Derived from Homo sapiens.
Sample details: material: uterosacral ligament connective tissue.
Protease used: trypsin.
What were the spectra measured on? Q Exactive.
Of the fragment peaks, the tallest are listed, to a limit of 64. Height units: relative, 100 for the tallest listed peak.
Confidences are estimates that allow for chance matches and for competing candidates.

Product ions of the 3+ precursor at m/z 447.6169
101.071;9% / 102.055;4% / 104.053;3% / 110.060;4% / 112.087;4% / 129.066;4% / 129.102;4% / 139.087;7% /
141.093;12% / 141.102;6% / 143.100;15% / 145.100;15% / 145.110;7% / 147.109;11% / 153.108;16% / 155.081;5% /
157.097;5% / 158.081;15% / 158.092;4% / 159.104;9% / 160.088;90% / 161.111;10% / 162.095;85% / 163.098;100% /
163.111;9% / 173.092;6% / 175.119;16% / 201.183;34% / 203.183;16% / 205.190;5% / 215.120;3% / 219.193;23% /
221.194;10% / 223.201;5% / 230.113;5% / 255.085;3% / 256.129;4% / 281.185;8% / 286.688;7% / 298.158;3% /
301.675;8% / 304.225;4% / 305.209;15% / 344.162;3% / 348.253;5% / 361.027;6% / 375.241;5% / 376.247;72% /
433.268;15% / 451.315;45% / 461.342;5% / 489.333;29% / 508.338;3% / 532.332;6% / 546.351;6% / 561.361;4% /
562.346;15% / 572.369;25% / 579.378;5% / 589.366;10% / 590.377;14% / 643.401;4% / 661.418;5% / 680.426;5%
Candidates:
1. [iTRAQ8plex]-LATATGAK[iTRAQ8plex] (prob. 95%)
Modifications: an iTRAQ 8-plex tag on the N-terminus and an iTRAQ 8-plex tag on K8 | Molecular formula: C45[13C]14H105N15[15N]2O17 | Calculated monoisotopic mass: 1339.8285 Da | Precursor error: +0.3 ppm | Share of listed intensity explained: 16% | Backbone bonds with an ion: 5 of 7 | Source protein: WD repeat-containing protein 11 (WDR11, Q9BZH6) | Residues: 215-222 | Protein's organism: Homo sapiens | Neutral mass: 1339.829 Da | Order not shown by the fragments: L1-A2, G6-A7
Fragment annotation:
451.315: y1
579.378: y3
680.426: y4
489.333: b2
590.377: b3
661.418: b4
562.346: y3-NH3
572.369: b3-H2O
643.401: b4-H2O
461.342: a2